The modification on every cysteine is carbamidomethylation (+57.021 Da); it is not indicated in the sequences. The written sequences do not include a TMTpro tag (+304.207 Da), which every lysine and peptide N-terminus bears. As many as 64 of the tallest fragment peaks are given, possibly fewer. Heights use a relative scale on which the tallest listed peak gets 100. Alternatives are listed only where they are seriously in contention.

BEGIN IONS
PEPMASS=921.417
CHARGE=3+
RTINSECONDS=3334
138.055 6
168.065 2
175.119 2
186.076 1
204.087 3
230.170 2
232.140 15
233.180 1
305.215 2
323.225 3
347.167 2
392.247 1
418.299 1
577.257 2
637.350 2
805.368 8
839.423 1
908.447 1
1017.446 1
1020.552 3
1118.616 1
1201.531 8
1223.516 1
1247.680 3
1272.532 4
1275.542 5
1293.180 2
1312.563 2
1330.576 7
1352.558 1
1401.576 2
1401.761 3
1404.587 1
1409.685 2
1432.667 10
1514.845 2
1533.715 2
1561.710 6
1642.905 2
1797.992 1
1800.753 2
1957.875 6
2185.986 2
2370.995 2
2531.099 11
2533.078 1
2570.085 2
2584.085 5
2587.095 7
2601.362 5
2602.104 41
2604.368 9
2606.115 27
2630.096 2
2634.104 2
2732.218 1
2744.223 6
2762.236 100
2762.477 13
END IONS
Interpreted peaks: 175.119 (y1), 232.140 (y2), 305.215 (cleaved tag), 347.167 (y3), 392.247 (b1), 577.257 (y5), 637.350 (b4), 805.368 (y7), 839.423 (b6), 908.447 (b7-H2O), 1017.446 (y9), 1201.531 (y11), 1312.563 (y12-H2O), 1330.576 (y12), 1432.667 (b12), 1533.715 (a13), 1561.710 (b13), 1957.875 (b17), 2185.986 (b19), 2370.995 (y23), 2531.099 (b22), 2762.236 (prec)
Putative peptide: SSSAMASANLADEPSPDVETEDGR plus a sodium ion in place of a proton (+21.982 Da), site not determined 40%
Observed mass: 2761.229 Da

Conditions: Sample from Rattus norvegicus. Sample conditions: material: hippocampus; time: aged (70 weeks old at start); tmt mix: ethanol gavage and water gavage rats; fraction: 5. Protein digestion was performed with trypsin. Acquisition instrument: Q Exactive HF.